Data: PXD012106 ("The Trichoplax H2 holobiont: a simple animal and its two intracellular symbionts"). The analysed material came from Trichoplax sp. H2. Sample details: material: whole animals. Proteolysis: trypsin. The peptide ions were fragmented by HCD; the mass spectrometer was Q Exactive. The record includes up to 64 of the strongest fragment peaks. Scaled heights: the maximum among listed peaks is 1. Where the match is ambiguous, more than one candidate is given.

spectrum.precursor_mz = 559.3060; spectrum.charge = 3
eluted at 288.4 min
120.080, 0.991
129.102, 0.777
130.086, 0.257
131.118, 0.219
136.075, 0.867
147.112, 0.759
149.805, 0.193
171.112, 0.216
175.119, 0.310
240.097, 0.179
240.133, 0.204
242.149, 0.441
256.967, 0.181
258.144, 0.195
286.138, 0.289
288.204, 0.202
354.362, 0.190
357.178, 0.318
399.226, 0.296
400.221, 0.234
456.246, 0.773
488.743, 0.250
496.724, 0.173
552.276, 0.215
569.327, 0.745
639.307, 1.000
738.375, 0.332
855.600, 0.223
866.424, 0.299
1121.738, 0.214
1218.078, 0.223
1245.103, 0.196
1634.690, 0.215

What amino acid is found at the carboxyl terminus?
Residue: lysine (K).

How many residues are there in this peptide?
15 residues in total.

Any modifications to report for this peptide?
No reportable modification.

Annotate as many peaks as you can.
129.102	y1-H2O
130.086	y1-NH3
136.075	imm(Y)
147.112	y1
171.112	b2
242.149	int LQ
258.144	y2-NH3
286.138	int GLD
357.178	int GLDA
399.226	b4
488.743	y8-H2O++
552.276	y4
569.327	b6
639.307	y5
738.375	y6

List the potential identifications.
IGLDAVLQQVSNYQK, high

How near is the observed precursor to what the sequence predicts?
Theoretical m/z 559.3053; mass error +1.2 ppm.

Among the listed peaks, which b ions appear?
b2, b4 and b6.

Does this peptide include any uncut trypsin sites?
It has none.

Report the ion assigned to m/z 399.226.
Assignment for m/z 399.226: b4, i.e. the first 4 residues (IGLD), charge 1+.